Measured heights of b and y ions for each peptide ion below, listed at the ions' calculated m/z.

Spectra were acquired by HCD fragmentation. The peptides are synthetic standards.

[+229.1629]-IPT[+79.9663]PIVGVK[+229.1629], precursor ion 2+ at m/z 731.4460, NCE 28
343.254	100 [b1]
376.276	21 [y1]
421.289	2 [y6++]
440.307	2 [b2]
475.344	3 [y2]
532.366	16 [y3]
560.322	8 [y8++]
621.321	17 [b3]
631.434	10 [y4]
744.518	1 [y5]
831.458	2 [b5]
841.571	86 [y6]
930.526	2 [b6]
1119.638	18 [y8]

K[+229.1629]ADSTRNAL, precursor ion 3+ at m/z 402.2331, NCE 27
132.102	41 [y1]
203.139	12 [y2]
429.302	100 [b2]
444.759	19 [b6++]
473.283	17 [y4]
501.780	39 [b7++]
537.299	56 [b8++]
544.329	46 [b3]
574.331	32 [y5]
631.361	9 [b4]
661.363	65 [y6]
776.390	30 [y7]

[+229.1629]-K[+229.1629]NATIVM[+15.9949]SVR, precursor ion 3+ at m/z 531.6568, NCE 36
175.119	100 [y1]
274.187	11 [y2]
294.218	19 [b1++]
351.239	27 [b2++]
361.219	10 [y3]
386.758	28 [b3++]
437.282	61 [b4++]
493.824	78 [b5++]
543.358	76 [b6++]
607.323	8 [y5]
616.875	20 [b7++]
660.391	17 [b8++]
709.926	8 [b9++]
720.407	22 [y6]
821.455	5 [y7]
873.556	6 [b4]
986.640	2 [b5]

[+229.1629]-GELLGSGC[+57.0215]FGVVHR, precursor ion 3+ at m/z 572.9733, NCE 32
156.593	1 [y2++]
175.119	27 [y1]
206.127	4 [y3++]
255.661	2 [y4++]
284.172	8 [y5++]
287.192	1 [b1]
312.178	21 [y2]
357.706	13 [y6++]
411.246	37 [y3]
416.234	20 [b2]
437.721	9 [y7++]
466.232	8 [y8++]
509.748	6 [y9++]
510.315	16 [y4]
529.318	79 [b3]
538.259	6 [y10++]
567.336	100 [y5]
594.801	1 [y11++]
642.402	47 [b4]
699.424	44 [b5]
714.405	67 [y6]
786.456	19 [b6]
843.477	29 [b7]
874.435	17 [y7]
931.457	18 [y8]
1003.508	20 [b8]
1018.489	7 [y9]
1075.510	16 [y10]
1150.576	2 [b9]
1207.598	6 [b10]
1306.666	2 [b11]
1405.735	2 [b12]

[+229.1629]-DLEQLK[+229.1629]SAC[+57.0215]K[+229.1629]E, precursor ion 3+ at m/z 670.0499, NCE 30
345.197	98 [b1]
458.281	35 [b2]
505.318	21 [y2]
587.324	68 [b3]
590.842	44 [y6++]
593.366	100 [b6++]
636.882	36 [b7++]
647.384	27 [y7++]
665.349	70 [y3]
672.400	21 [b8++]
711.413	56 [y8++]
715.382	34 [b4]
736.386	24 [y4]
752.416	12 [b9++]
775.934	35 [y9++]
823.418	72 [y5]
828.466	24 [b5]
832.476	49 [y10++]

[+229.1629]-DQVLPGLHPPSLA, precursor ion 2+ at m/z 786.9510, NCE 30
345.197	4 [b1]
387.224	7 [y4]
473.256	3 [b2]
484.277	100 [y5]
545.316	14 [b8++]
572.324	8 [b3]
593.843	5 [b9++]
621.336	4 [y6]
685.408	27 [b4]
685.885	6 [b11++]
742.427	8 [b12++]
839.482	5 [b6]
888.494	5 [y9]
952.567	16 [b7]
1089.625	35 [b8]

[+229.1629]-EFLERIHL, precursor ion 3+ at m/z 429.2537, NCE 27
132.102	22 [y1]
269.161	8 [y2]
269.677	4 [y4++]
334.198	1 [y5++]
359.213	10 [b1]
382.245	1 [y3]
390.740	1 [y6++]
452.758	54 [b5++]
464.274	3 [y7++]
506.281	19 [b2]
509.300	42 [b6++]
538.346	3 [y4]
577.830	100 [b7++]
619.365	4 [b3]
667.389	6 [y5]
748.408	2 [b4]
780.473	1 [y6]

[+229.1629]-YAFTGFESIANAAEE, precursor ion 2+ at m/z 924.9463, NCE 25
148.060	27 [y1]
277.103	55 [y2]
348.140	55 [y3]
393.234	9 [b1]
419.177	36 [y4]
464.271	9 [b2]
533.220	45 [y5]
604.257	55 [y6]
611.339	36 [b3]
712.387	36 [b4]
717.341	9 [y7]
769.408	27 [b5]
916.477	91 [b6]
1045.519	91 [b7]
1132.551	73 [b8]
1245.635	100 [b9]
1316.672	82 [b10]
1430.715	27 [b11]
1501.752	27 [b12]
1572.790	18 [b13]

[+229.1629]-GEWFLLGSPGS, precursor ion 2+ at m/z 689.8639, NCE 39
163.071	2 [y2]
260.124	100 [y3]
287.192	2 [b1]
347.156	6 [y4]
416.234	19 [b2]
602.314	30 [b3]
749.382	76 [b4]
862.466	68 [b5]
975.550	18 [b6]
1032.572	22 [b7]
1119.604	8 [b8]

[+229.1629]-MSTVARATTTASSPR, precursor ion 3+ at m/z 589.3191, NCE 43
175.119	100 [y1]
272.172	52 [y2]
359.204	16 [y3]
361.211	33 [b1]
438.252	30 [b6++]
446.236	30 [y4]
448.243	30 [b2]
473.771	3 [b7++]
517.273	33 [y5]
524.295	11 [b8++]
549.290	89 [b3]
559.799	5 [y11++]
574.818	11 [b9++]
609.333	5 [y12++]
618.321	39 [y6]
625.342	26 [b10++]
648.359	66 [b4]
659.857	5 [y13++]
660.861	23 [b11++]
703.373	20 [y14++]
704.377	31 [b12++]
719.396	54 [b5]
747.893	11 [b13++]
796.419	11 [b14++]
820.416	30 [y8]
891.453	34 [y9]
1047.582	5 [b8]

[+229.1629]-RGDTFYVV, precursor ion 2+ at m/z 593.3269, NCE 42
118.086	15 [y1]
217.155	24 [y2]
330.187	65 [b4++]
386.271	17 [b1]
403.722	100 [b5++]
443.293	3 [b2]
485.253	65 [b6++]
534.787	6 [b7++]
558.320	40 [b3]
659.367	28 [b4]
806.436	81 [b5]
969.499	33 [b6]

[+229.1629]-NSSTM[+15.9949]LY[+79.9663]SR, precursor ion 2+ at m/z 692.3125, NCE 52
175.119	100 [y1]
262.151	28 [y2]
344.213	62 [b1]
431.245	46 [b2]
505.181	12 [y3]
518.277	33 [b3]
618.265	10 [y4]
619.325	43 [b4]
766.360	3 [b5]